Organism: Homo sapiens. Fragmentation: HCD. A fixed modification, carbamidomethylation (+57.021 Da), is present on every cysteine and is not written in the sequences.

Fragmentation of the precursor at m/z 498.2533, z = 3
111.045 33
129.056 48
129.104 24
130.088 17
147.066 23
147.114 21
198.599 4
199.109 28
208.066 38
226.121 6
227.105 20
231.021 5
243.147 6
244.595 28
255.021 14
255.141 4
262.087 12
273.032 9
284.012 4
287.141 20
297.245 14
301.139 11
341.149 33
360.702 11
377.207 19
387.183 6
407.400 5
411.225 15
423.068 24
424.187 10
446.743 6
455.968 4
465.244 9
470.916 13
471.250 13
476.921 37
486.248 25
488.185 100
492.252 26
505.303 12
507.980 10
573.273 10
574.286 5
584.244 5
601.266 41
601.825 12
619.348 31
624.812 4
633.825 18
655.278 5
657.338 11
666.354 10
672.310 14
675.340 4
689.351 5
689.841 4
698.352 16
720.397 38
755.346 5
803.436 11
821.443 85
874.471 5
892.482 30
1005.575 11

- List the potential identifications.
  PENM[Oxidation]LATTNKTEK, secure, 99%

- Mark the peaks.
  129.104 [y1-H2O+], 130.088 [y1-NH3+], 147.114 [y1+], 199.109 [a2+], 227.105 [b2+], 243.147 [internal NK], 262.087 [internal NM[Oxidation]], 341.149 [b3+], 360.702 [y6++], 377.207 [y3+], 411.225 [y7++], 424.187 [b4-CH4SO+], 446.743 [y8++], 476.921 [p-CH4SO+++], 488.185 [b4+], 492.252 [p-H2O+++], 505.303 [y4+], 573.273 [a5+], 584.244 [b5-NH3+], 601.266 [b5+], 601.825 [y11-CH4SO++], 619.348 [y5+], 633.825 [y11++], 655.278 [b6-NH3+], 666.354 [y12-CH4SO++], 672.310 [b6+], 689.351 [y12-H2O++], 689.841 [y12-NH3++], 698.352 [y12++], 720.397 [y6+], 755.346 [b7-H2O+], 803.436 [y7-H2O+], 821.443 [y7+], 874.471 [y8-H2O+], 892.482 [y8+], 1005.575 [y9+]

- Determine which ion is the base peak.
  Identity of m/z 488.185: b4+ - the first 4 residues (PENM), charge 1+.

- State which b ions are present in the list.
  b2, b3, b4, b5 and b6.